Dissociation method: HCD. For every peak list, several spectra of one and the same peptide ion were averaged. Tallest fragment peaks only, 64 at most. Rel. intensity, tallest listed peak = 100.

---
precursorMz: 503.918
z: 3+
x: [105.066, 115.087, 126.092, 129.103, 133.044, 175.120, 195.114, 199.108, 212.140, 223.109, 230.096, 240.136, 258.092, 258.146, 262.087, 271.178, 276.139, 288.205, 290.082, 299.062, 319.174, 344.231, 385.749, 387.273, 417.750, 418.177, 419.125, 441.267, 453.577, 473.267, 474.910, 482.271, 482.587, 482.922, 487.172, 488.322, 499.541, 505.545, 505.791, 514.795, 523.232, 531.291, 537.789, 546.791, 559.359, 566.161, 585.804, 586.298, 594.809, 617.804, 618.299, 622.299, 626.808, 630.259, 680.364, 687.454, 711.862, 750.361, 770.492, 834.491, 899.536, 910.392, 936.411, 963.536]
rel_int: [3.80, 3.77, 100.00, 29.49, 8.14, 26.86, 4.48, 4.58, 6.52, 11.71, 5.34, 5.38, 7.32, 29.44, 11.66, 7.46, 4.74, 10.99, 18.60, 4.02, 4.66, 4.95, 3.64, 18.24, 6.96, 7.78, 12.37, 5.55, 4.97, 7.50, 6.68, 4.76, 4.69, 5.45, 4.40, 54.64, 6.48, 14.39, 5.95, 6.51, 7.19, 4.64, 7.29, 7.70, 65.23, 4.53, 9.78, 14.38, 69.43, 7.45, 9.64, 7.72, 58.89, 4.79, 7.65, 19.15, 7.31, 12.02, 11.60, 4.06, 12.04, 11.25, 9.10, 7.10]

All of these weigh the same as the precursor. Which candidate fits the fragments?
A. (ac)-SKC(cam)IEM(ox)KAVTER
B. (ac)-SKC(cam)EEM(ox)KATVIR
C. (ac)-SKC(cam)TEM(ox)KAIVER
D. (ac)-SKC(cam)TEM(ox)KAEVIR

(ac)-SKC(cam)EEM(ox)KATVIR, labeled B.

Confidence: 0.90
Next best: SK(ac)C(cam)EEM(ox)KATVIR (prob. 0.10)
Marked peaks under the best match:
y1: 175.12
y2: 288.21
y3: 387.27
y4: 488.32
y5: 559.36
y6: 687.45
y6(2+): 344.23
y7: 834.49
y7(2+): 417.75
y8: 963.54
y8(2+): 482.27
y9(2+): 546.79
y10(2+): 626.81
b2: 258.15
b3: 418.18
y2-NH3: 271.18
y7-CH4SO: 770.49
y7-CH4SO(2+): 385.75
y8-CH4SO: 899.54
y8-H2O(2+): 473.27
y9-CH4SO(2+): 514.80
y9-H2O(2+): 537.79
y10-CH4SO(2+): 594.81
y10-H2O(2+): 617.80
y10-NH3(2+): 618.30
b2-H2O: 240.14
precursor-CH4SO(3+): 482.59
int(C(cam)E-CO): 262.09
int(M(ox)K): 276.14
int(C(cam)E): 290.08
int(C(cam)EE): 419.13
int(C(cam)EEM(ox)): 566.16
imm C(cam): 133.04
precursor-CH4SO(3+) isotope: 482.92